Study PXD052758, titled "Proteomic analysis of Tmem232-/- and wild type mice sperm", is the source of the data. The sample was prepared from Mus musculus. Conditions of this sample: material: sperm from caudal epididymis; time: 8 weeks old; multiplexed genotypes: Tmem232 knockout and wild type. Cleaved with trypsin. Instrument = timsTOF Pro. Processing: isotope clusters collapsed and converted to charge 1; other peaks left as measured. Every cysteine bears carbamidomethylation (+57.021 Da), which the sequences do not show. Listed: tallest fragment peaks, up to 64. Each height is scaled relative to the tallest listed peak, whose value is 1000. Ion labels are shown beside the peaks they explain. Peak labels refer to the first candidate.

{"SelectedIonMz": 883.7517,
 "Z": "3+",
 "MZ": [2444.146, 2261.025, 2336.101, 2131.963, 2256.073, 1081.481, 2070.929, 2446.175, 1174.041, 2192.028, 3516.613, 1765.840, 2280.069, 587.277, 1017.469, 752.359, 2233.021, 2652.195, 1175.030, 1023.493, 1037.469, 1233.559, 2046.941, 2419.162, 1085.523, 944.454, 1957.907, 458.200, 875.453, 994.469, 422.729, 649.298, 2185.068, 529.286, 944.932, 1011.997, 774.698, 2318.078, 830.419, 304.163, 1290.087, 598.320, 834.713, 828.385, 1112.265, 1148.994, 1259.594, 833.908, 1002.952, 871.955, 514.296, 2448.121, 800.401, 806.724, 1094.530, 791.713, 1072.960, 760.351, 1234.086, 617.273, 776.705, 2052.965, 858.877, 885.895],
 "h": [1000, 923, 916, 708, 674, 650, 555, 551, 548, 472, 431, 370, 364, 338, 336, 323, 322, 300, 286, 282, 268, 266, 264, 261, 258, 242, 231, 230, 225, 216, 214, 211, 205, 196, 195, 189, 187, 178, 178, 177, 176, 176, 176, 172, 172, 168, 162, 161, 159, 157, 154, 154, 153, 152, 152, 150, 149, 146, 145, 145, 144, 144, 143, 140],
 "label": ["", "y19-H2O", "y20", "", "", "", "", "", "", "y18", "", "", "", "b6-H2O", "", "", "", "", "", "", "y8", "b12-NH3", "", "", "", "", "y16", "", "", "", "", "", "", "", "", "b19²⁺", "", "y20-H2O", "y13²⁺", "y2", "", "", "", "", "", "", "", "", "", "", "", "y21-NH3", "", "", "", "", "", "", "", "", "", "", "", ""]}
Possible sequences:
#1 ALEGSFSSPNYPKPHPELAYCVW (tentative)
Measured neutral mass: 2648.233 Da